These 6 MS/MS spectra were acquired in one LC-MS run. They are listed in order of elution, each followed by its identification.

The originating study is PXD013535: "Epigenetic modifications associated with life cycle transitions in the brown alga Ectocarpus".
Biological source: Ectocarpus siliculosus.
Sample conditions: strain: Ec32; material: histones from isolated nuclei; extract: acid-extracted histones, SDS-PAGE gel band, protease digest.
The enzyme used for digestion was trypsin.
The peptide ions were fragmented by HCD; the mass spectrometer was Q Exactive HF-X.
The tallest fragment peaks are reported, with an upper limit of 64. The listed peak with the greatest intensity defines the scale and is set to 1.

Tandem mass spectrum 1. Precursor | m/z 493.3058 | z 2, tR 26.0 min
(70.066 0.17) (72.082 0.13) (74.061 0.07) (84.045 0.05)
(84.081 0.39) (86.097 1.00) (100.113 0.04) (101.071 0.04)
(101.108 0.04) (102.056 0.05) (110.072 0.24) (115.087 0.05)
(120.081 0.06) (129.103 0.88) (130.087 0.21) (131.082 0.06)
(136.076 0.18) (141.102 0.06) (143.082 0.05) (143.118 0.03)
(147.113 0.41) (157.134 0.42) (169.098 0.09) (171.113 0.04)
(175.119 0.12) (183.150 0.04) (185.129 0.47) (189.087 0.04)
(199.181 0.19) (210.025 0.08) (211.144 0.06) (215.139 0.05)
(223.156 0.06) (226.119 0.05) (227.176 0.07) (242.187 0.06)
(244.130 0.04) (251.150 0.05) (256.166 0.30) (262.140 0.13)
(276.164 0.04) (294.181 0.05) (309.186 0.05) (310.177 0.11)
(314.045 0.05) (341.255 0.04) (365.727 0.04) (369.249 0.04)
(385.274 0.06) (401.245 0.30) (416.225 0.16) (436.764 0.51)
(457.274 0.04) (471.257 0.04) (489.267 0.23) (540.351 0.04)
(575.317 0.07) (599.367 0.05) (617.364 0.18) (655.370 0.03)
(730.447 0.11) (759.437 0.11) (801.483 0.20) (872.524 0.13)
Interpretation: IAALKGAVDK - 0.99
Mass error: +0.3 ppm
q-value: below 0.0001
Order not shown by the fragments: G6-V8
Annotated peaks:
(70.066 0.17)[n/a] (72.082 0.13)[immonium V] (74.061 0.07)[n/a] (84.045 0.05)[n/a]
(84.081 0.39)[immonium K-NH3] (86.097 1.00)[immonium L/I] (100.113 0.04)[n/a] (101.071 0.04)[n/a]
(101.108 0.04)[immonium K] (102.056 0.05)[n/a] (110.072 0.24)[n/a] (115.087 0.05)[internal-AA-CO]
(120.081 0.06)[n/a] (129.103 0.88)[y(1)-H2O] (130.087 0.21)[y(1)-NH3] (131.082 0.06)[n/a]
(136.076 0.18)[n/a] (141.102 0.06)[n/a] (143.082 0.05)[internal-AA] (143.118 0.03)[internal-AV-CO]
(147.113 0.41)[y(1)] (157.134 0.42)[a(2)] (169.098 0.09)[n/a] (171.113 0.04)[internal-AV]
(175.119 0.12)[n/a] (183.150 0.04)[n/a] (185.129 0.47)[b(2)] (189.087 0.04)[n/a]
(199.181 0.19)[n/a] (210.025 0.08)[n/a] (211.144 0.06)[n/a] (215.139 0.05)[n/a]
(223.156 0.06)[n/a] (226.119 0.05)[n/a] (227.176 0.07)[n/a] (242.187 0.06)[internal-LK]
(244.130 0.04)[y(2)-H2O] (251.150 0.05)[n/a] (256.166 0.30)[b(3)] (262.140 0.13)[y(2)]
(276.164 0.04)[n/a] (294.181 0.05)[n/a] (309.186 0.05)[y(6)++] (310.177 0.11)[n/a]
(314.045 0.05)[n/a] (341.255 0.04)[a(4)] (365.727 0.04)[y(7)++] (369.249 0.04)[b(4)]
(385.274 0.06)[n/a] (401.245 0.30)[y(8)++] (416.225 0.16)[n/a] (436.764 0.51)[y(9)++]
(457.274 0.04)[n/a] (471.257 0.04)[y(5)-H2O] (489.267 0.23)[y(5)] (540.351 0.04)[n/a]
(575.317 0.07)[n/a] (599.367 0.05)[n/a] (617.364 0.18)[y(6)] (655.370 0.03)[n/a]
(730.447 0.11)[y(7)] (759.437 0.11)[n/a] (801.483 0.20)[y(8)] (872.524 0.13)[y(9)]

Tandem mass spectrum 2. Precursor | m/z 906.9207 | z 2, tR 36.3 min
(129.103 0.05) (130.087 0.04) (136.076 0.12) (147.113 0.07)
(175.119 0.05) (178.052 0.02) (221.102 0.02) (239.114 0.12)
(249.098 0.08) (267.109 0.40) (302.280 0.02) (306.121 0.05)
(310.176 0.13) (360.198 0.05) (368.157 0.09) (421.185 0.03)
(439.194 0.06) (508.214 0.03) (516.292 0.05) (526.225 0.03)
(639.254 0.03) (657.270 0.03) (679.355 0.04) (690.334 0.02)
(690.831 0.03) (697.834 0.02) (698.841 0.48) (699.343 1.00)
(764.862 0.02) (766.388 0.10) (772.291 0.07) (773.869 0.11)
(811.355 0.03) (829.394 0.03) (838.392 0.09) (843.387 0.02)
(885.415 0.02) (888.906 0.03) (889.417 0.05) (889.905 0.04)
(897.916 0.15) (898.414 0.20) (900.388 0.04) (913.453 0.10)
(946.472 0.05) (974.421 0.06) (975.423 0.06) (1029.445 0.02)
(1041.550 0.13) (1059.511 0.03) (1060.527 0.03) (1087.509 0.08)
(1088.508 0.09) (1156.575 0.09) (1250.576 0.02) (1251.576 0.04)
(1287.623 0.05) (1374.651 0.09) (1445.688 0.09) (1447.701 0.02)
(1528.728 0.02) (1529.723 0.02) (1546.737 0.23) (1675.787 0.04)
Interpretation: HETASMDKFSYGVANR - 0.99
Mass error: +0.4 ppm
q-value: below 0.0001
Order not shown by the fragments: G12-V13, A14-N15
Annotated peaks:
(129.103 0.05)[n/a] (130.087 0.04)[n/a] (136.076 0.12)[immonium Y] (147.113 0.07)[n/a]
(175.119 0.05)[y(1)] (178.052 0.02)[n/a] (221.102 0.02)[n/a] (239.114 0.12)[a(2)]
(249.098 0.08)[b(2)-H2O] (267.109 0.40)[b(2)] (302.280 0.02)[n/a] (306.121 0.05)[n/a]
(310.176 0.13)[n/a] (360.198 0.05)[y(3)] (368.157 0.09)[b(3)] (421.185 0.03)[b(4)-H2O]
(439.194 0.06)[b(4)] (508.214 0.03)[b(5)-H2O] (516.292 0.05)[y(5)] (526.225 0.03)[b(5)]
(639.254 0.03)[b(6)-H2O] (657.270 0.03)[b(6)] (679.355 0.04)[y(6)] (690.334 0.02)[n/a]
(690.831 0.03)[n/a] (697.834 0.02)[n/a] (698.841 0.48)[n/a] (699.343 1.00)[n/a]
(764.862 0.02)[y(14)-H2O++] (766.388 0.10)[y(7)] (772.291 0.07)[b(7)] (773.869 0.11)[y(14)++]
(811.355 0.03)[b(15)-NH3++] (829.394 0.03)[y(15)-H2O++] (838.392 0.09)[y(15)++] (843.387 0.02)[n/a]
(885.415 0.02)[n/a] (888.906 0.03)[n/a] (889.417 0.05)[n/a] (889.905 0.04)[n/a]
(897.916 0.15)[p-H2O++] (898.414 0.20)[p-NH3++] (900.388 0.04)[b(8)] (913.453 0.10)[y(8)]
(946.472 0.05)[n/a] (974.421 0.06)[n/a] (975.423 0.06)[n/a] (1029.445 0.02)[b(9)-H2O]
(1041.550 0.13)[y(9)] (1059.511 0.03)[n/a] (1060.527 0.03)[n/a] (1087.509 0.08)[n/a]
(1088.508 0.09)[n/a] (1156.575 0.09)[y(10)] (1250.576 0.02)[n/a] (1251.576 0.04)[n/a]
(1287.623 0.05)[y(11)] (1374.651 0.09)[y(12)] (1445.688 0.09)[y(13)] (1447.701 0.02)[n/a]
(1528.728 0.02)[y(14)-H2O] (1529.723 0.02)[y(14)-NH3] (1546.737 0.23)[y(14)] (1675.787 0.04)[y(15)]

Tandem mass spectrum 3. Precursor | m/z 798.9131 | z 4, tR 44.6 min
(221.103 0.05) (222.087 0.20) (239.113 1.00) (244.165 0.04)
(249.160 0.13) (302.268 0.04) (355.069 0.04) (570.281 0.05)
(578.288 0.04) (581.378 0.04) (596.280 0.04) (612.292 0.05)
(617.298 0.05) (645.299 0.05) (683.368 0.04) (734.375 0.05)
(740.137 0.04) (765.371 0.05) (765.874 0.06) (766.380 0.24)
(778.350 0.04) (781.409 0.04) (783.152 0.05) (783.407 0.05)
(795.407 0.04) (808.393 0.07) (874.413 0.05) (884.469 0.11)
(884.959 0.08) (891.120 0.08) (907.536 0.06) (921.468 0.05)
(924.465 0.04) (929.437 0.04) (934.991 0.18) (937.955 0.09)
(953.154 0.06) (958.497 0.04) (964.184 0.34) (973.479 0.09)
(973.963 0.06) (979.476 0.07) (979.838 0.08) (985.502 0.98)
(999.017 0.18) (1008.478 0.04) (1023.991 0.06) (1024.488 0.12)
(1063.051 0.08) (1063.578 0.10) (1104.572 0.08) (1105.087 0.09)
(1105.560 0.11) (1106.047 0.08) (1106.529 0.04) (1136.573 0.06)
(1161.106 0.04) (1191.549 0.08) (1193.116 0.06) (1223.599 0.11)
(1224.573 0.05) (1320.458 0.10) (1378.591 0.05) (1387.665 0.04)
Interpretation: THPSVSQAIM(+15.99)KQTGGTNYRPDLQHAALVR - 0.90
Mass error: -0.8 ppm
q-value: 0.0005
Order not shown by the fragments: T1-H2, S4-V5, S6-A8, G14-D21, L22-R29
Annotated peaks:
(221.103 0.05)[b(2)-H2O] (222.087 0.20)[n/a] (239.113 1.00)[b(2)] (244.165 0.04)[n/a]
(249.160 0.13)[n/a] (302.268 0.04)[n/a] (355.069 0.04)[n/a] (570.281 0.05)[internal-PSVSQA]
(578.288 0.04)[n/a] (581.378 0.04)[n/a] (596.280 0.04)[n/a] (612.292 0.05)[n/a]
(617.298 0.05)[n/a] (645.299 0.05)[n/a] (683.368 0.04)[n/a] (734.375 0.05)[n/a]
(740.137 0.04)[n/a] (765.371 0.05)[n/a] (765.874 0.06)[n/a] (766.380 0.24)[n/a]
(778.350 0.04)[n/a] (781.409 0.04)[n/a] (783.152 0.05)[n/a] (783.407 0.05)[n/a]
(795.407 0.04)[n/a] (808.393 0.07)[b(8)] (874.413 0.05)[n/a] (884.469 0.11)[y(16)++]
(884.959 0.08)[n/a] (891.120 0.08)[y(24)+++] (907.536 0.06)[y(8)] (921.468 0.05)[b(9)]
(924.465 0.04)[n/a] (929.437 0.04)[n/a] (934.991 0.18)[y(17)++] (937.955 0.09)[n/a]
(953.154 0.06)[y(26)+++] (958.497 0.04)[n/a] (964.184 0.34)[n/a] (973.479 0.09)[n/a]
(973.963 0.06)[n/a] (979.476 0.07)[n/a] (979.838 0.08)[n/a] (985.502 0.98)[y(27)+++]
(999.017 0.18)[y(18)++] (1008.478 0.04)[n/a] (1023.991 0.06)[n/a] (1024.488 0.12)[n/a]
(1063.051 0.08)[y(19)++] (1063.578 0.10)[n/a] (1104.572 0.08)[y(20)-CH4SO++] (1105.087 0.09)[n/a]
(1105.560 0.11)[n/a] (1106.047 0.08)[n/a] (1106.529 0.04)[n/a] (1136.573 0.06)[y(20)++]
(1161.106 0.04)[n/a] (1191.549 0.08)[b(22)-NH3++] (1193.116 0.06)[y(21)++] (1223.599 0.11)[n/a]
(1224.573 0.05)[n/a] (1320.458 0.10)[n/a] (1378.591 0.05)[n/a] (1387.665 0.04)[n/a]

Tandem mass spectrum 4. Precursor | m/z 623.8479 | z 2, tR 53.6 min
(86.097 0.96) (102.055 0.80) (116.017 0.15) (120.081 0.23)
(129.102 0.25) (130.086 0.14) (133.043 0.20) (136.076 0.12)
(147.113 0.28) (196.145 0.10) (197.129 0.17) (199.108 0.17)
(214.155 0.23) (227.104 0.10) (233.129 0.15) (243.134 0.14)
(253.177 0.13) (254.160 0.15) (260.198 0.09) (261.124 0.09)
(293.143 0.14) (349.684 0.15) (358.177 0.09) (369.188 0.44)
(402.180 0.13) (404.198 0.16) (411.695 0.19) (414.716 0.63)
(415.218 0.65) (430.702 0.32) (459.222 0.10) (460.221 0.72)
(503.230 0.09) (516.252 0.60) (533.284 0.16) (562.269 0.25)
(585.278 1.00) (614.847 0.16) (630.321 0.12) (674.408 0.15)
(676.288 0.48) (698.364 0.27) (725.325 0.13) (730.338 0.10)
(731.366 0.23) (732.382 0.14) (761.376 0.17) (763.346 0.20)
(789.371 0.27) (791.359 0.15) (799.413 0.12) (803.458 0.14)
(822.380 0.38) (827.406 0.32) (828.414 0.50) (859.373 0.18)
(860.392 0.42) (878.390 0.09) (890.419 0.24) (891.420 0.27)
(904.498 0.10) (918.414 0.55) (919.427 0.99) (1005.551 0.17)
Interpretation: QLTTEAETILK - 0.90
Mass error: -0.3 ppm
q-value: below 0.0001
Order not shown by the fragments: Q1-L2, A6-I9
Annotated peaks:
(86.097 0.96)[immonium L/I] (102.055 0.80)[immonium E] (116.017 0.15)[n/a] (120.081 0.23)[n/a]
(129.102 0.25)[y(1)-H2O] (130.086 0.14)[y(1)-NH3] (133.043 0.20)[n/a] (136.076 0.12)[n/a]
(147.113 0.28)[y(1)] (196.145 0.10)[n/a] (197.129 0.17)[n/a] (199.108 0.17)[n/a]
(214.155 0.23)[a(2)] (227.104 0.10)[n/a] (233.129 0.15)[n/a] (243.134 0.14)[n/a]
(253.177 0.13)[n/a] (254.160 0.15)[n/a] (260.198 0.09)[y(2)] (261.124 0.09)[n/a]
(293.143 0.14)[n/a] (349.684 0.15)[n/a] (358.177 0.09)[n/a] (369.188 0.44)[n/a]
(402.180 0.13)[n/a] (404.198 0.16)[n/a] (411.695 0.19)[n/a] (414.716 0.63)[n/a]
(415.218 0.65)[n/a] (430.702 0.32)[n/a] (459.222 0.10)[n/a] (460.221 0.72)[n/a]
(503.230 0.09)[n/a] (516.252 0.60)[n/a] (533.284 0.16)[n/a] (562.269 0.25)[n/a]
(585.278 1.00)[n/a] (614.847 0.16)[p-H2O++] (630.321 0.12)[n/a] (674.408 0.15)[y(6)]
(676.288 0.48)[n/a] (698.364 0.27)[n/a] (725.325 0.13)[n/a] (730.338 0.10)[n/a]
(731.366 0.23)[n/a] (732.382 0.14)[n/a] (761.376 0.17)[n/a] (763.346 0.20)[n/a]
(789.371 0.27)[n/a] (791.359 0.15)[n/a] (799.413 0.12)[n/a] (803.458 0.14)[y(7)]
(822.380 0.38)[n/a] (827.406 0.32)[n/a] (828.414 0.50)[n/a] (859.373 0.18)[n/a]
(860.392 0.42)[n/a] (878.390 0.09)[n/a] (890.419 0.24)[n/a] (891.420 0.27)[n/a]
(904.498 0.10)[y(8)] (918.414 0.55)[n/a] (919.427 0.99)[n/a] (1005.551 0.17)[y(9)]

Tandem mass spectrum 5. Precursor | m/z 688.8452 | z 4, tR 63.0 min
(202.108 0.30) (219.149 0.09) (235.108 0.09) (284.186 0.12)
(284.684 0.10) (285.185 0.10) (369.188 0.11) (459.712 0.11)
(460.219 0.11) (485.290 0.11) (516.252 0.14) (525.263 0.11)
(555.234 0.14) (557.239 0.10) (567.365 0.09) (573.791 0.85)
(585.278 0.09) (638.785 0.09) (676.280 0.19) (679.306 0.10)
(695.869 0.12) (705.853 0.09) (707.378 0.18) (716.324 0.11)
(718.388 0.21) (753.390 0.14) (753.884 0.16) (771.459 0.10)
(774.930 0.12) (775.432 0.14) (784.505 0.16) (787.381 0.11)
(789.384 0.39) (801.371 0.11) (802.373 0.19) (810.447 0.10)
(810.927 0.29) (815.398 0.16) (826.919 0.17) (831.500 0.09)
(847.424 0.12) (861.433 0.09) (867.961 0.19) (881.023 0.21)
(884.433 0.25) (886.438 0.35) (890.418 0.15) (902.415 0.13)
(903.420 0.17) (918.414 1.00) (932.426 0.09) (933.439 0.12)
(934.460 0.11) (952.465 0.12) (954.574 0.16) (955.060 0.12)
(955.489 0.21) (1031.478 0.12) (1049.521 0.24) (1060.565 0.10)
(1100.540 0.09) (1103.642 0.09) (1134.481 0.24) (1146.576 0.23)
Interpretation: VNSGRDSVAVDFDTADSTMGPLRITK - 0.90
Mass error: +0.7 ppm
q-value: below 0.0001
Order not shown by the fragments: V1-S7, T14-D16, S17-M19, G20-K26
Annotated peaks:
(202.108 0.30)[n/a] (219.149 0.09)[n/a] (235.108 0.09)[n/a] (284.186 0.12)[n/a]
(284.684 0.10)[n/a] (285.185 0.10)[n/a] (369.188 0.11)[n/a] (459.712 0.11)[n/a]
(460.219 0.11)[n/a] (485.290 0.11)[n/a] (516.252 0.14)[n/a] (525.263 0.11)[n/a]
(555.234 0.14)[n/a] (557.239 0.10)[n/a] (567.365 0.09)[n/a] (573.791 0.85)[n/a]
(585.278 0.09)[n/a] (638.785 0.09)[n/a] (676.280 0.19)[n/a] (679.306 0.10)[n/a]
(695.869 0.12)[y(13)++] (705.853 0.09)[n/a] (707.378 0.18)[n/a] (716.324 0.11)[b(7)]
(718.388 0.21)[n/a] (753.390 0.14)[y(14)++] (753.884 0.16)[n/a] (771.459 0.10)[n/a]
(774.930 0.12)[n/a] (775.432 0.14)[n/a] (784.505 0.16)[y(7)] (787.381 0.11)[n/a]
(789.384 0.39)[n/a] (801.371 0.11)[n/a] (802.373 0.19)[n/a] (810.447 0.10)[n/a]
(810.927 0.29)[n/a] (815.398 0.16)[b(8)] (826.919 0.17)[y(15)++] (831.500 0.09)[n/a]
(847.424 0.12)[n/a] (861.433 0.09)[n/a] (867.961 0.19)[n/a] (881.023 0.21)[n/a]
(884.433 0.25)[y(16)++] (886.438 0.35)[b(9)] (890.418 0.15)[n/a] (902.415 0.13)[n/a]
(903.420 0.17)[n/a] (918.414 1.00)[n/a] (932.426 0.09)[n/a] (933.439 0.12)[n/a]
(934.460 0.11)[n/a] (952.465 0.12)[n/a] (954.574 0.16)[n/a] (955.060 0.12)[n/a]
(955.489 0.21)[n/a] (1031.478 0.12)[n/a] (1049.521 0.24)[n/a] (1060.565 0.10)[n/a]
(1100.540 0.09)[b(11)] (1103.642 0.09)[y(10)] (1134.481 0.24)[n/a] (1146.576 0.23)[n/a]

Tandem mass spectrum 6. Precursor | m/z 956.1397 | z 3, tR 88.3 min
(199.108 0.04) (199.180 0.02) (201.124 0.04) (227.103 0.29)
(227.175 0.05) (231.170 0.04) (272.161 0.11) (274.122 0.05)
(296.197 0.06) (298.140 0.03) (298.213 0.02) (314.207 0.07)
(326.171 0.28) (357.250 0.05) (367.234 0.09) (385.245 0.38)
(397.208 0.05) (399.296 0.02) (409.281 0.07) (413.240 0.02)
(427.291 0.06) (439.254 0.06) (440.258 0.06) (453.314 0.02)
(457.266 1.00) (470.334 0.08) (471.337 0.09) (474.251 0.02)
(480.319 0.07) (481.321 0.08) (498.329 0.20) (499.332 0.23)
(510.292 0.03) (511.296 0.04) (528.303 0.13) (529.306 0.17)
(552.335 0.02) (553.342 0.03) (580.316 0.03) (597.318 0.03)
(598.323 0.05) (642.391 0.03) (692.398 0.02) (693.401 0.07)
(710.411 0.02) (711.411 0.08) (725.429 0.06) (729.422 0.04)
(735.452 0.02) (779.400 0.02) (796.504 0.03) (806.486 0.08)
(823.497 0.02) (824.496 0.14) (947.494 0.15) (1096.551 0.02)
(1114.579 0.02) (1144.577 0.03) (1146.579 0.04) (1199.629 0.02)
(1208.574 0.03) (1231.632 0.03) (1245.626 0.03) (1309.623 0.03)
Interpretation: AAMMGITGLVTHNFLTGGM(+15.99)PAFEQISR - 0.90
Mass error: -0.1 ppm
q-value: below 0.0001
Order not shown by the fragments: A1-M3, G5-I6, T7-L15, G17-M19, P20-A21, F22-R27
Annotated peaks:
(199.108 0.04)[n/a] (199.180 0.02)[n/a] (201.124 0.04)[n/a] (227.103 0.29)[n/a]
(227.175 0.05)[n/a] (231.170 0.04)[n/a] (272.161 0.11)[n/a] (274.122 0.05)[b(3)]
(296.197 0.06)[n/a] (298.140 0.03)[n/a] (298.213 0.02)[n/a] (314.207 0.07)[n/a]
(326.171 0.28)[n/a] (357.250 0.05)[n/a] (367.234 0.09)[n/a] (385.245 0.38)[n/a]
(397.208 0.05)[n/a] (399.296 0.02)[n/a] (409.281 0.07)[n/a] (413.240 0.02)[n/a]
(427.291 0.06)[n/a] (439.254 0.06)[n/a] (440.258 0.06)[n/a] (453.314 0.02)[n/a]
(457.266 1.00)[n/a] (470.334 0.08)[n/a] (471.337 0.09)[n/a] (474.251 0.02)[y(8)++]
(480.319 0.07)[n/a] (481.321 0.08)[n/a] (498.329 0.20)[n/a] (499.332 0.23)[n/a]
(510.292 0.03)[n/a] (511.296 0.04)[n/a] (528.303 0.13)[n/a] (529.306 0.17)[n/a]
(552.335 0.02)[n/a] (553.342 0.03)[n/a] (580.316 0.03)[n/a] (597.318 0.03)[n/a]
(598.323 0.05)[n/a] (642.391 0.03)[n/a] (692.398 0.02)[n/a] (693.401 0.07)[n/a]
(710.411 0.02)[n/a] (711.411 0.08)[n/a] (725.429 0.06)[n/a] (729.422 0.04)[n/a]
(735.452 0.02)[n/a] (779.400 0.02)[y(6)] (796.504 0.03)[n/a] (806.486 0.08)[n/a]
(823.497 0.02)[n/a] (824.496 0.14)[n/a] (947.494 0.15)[y(8)] (1096.551 0.02)[n/a]
(1114.579 0.02)[y(21)-CH4SO++] (1144.577 0.03)[y(11)-CH4SO] (1146.579 0.04)[y(21)++] (1199.629 0.02)[y(23)-CH4SO++]
(1208.574 0.03)[y(11)] (1231.632 0.03)[y(23)++] (1245.626 0.03)[y(12)-CH4SO] (1309.623 0.03)[y(12)]